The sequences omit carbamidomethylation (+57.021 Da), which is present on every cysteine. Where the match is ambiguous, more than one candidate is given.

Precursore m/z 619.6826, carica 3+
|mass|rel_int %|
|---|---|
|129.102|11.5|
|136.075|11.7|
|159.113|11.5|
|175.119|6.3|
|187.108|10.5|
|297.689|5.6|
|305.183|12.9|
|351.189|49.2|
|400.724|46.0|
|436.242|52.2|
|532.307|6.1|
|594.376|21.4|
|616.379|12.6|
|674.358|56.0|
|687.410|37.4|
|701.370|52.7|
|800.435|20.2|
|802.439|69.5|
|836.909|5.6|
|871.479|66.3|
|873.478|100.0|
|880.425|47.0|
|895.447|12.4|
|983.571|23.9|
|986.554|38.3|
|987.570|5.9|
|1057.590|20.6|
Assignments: imm. Y = 136.075; y1 = 175.119; b6^2 = 351.189; b7^2 = 400.724; b8^2 = 436.242; y5 = 616.379; y6 = 687.410; b6 = 701.370; b7 = 800.435; y7 = 802.439; b8 = 871.479; y8 = 873.478; y9 = 986.554; y10 = 1057.590
Best hit: GRPVYQVAIADAAEIKR
Assignment confidence: 0.99
Mods: none; Formula: C82H137N25O24; Error: -0.5 ppm; Share of listed intensity explained: 72%; Taxon: Pseudomonas putida; Neutral mass: 1856.026 Da; Order not fixed by the main ion series: G1-Q6, A13-K16

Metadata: Sample source (organism): Pseudomonas putida KT2440. Sample conditions: strain: PaW85 (KT2440 isogenic); material: whole cells; genotype: wild type; medium: M9 glucose + casamino acids; time: mid-log phase. The proteins had been digested by trypsin. The experiment used LTQ Orbitrap XL as its mass spectrometer.